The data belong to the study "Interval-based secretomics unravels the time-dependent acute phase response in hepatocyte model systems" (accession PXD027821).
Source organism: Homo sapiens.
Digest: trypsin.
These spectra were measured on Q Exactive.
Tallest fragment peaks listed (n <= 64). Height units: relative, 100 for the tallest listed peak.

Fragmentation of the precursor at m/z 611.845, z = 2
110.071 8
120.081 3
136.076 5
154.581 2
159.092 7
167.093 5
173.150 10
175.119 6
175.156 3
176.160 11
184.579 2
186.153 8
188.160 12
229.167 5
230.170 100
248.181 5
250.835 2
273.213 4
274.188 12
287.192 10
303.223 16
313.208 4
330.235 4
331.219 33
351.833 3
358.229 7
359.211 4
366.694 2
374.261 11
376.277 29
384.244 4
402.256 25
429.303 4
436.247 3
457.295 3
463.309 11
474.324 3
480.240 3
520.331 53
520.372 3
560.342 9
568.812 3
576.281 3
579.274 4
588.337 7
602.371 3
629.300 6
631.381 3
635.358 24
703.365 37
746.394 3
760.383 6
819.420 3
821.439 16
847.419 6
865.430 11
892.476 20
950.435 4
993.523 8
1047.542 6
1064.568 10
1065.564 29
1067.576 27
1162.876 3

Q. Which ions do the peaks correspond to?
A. 376.28 [y(1)] | 463.31 [y(2)] | 520.33 [y(3)] | 635.36 [y(4)] | 821.44 [y(5)] | 892.48 [y(6)] | 331.22 [b(1)] | 402.26 [b(2)] | 588.34 [b(3)] | 703.37 [b(4)] | 760.38 [b(5)] | 847.42 [b(6)] | 384.24 [b(2)-H2O] | 303.22 [a(1)] | 374.26 [a(2)] | 560.34 [a(3)] | 819.42 [a(6)] | 159.09 [immonium W] | 230.17 [intact tag]

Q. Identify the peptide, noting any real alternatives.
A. [TMT6plex]-TAWDGSK[TMT6plex]
Posterior probability: 99%
Competing matches: n/a

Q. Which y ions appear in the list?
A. y1, y2, y3, y4, y5 and y6.

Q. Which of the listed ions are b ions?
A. b1, b2, b3, b4, b5 and b6.

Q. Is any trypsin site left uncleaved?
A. None present.